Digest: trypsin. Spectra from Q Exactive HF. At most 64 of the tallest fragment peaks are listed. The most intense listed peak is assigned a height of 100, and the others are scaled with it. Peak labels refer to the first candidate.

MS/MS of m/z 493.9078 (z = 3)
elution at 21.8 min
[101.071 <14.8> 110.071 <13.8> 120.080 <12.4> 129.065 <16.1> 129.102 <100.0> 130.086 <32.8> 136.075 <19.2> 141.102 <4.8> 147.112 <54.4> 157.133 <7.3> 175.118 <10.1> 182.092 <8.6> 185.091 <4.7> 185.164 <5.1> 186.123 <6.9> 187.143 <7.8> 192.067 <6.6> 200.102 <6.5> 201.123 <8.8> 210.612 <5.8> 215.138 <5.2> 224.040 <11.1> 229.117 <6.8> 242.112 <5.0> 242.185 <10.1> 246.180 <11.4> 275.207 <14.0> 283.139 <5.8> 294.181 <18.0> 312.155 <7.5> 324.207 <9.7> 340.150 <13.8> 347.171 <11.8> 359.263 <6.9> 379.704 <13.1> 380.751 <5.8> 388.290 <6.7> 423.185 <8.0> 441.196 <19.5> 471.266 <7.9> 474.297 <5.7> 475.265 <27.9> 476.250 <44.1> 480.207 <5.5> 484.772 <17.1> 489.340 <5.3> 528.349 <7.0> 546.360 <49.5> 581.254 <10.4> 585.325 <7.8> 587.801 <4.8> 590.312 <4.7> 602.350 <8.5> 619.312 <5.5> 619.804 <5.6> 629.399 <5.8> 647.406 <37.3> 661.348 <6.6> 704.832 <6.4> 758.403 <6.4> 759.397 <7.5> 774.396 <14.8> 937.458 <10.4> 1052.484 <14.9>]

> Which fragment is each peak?
147.112,y1+ +K
246.180,y2+ +V
359.263,y3+ +L
602.350,y5+ +QD
774.396,y7+ +GD
937.458,y8+ +Y
1052.484,y9+ +D
704.832,y13++
129.065,b2+ +AG
129.102,y1-H2O+
130.086,y1-NH3+
585.325,y5-NH3+
101.071,a2+
136.075,imm. Y

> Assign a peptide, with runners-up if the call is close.
AGNGKDYGDQDLVK (secure)

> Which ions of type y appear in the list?
y1, y2, y3, y5, y7, y8, y9 and y13.

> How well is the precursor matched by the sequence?
Calc. m/z 493.9073, error +1.0 ppm.

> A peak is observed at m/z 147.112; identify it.
The peak at m/z 147.112 belongs to y1+, i.e. the last residue (K), charge 1+.

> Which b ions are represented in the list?
b2.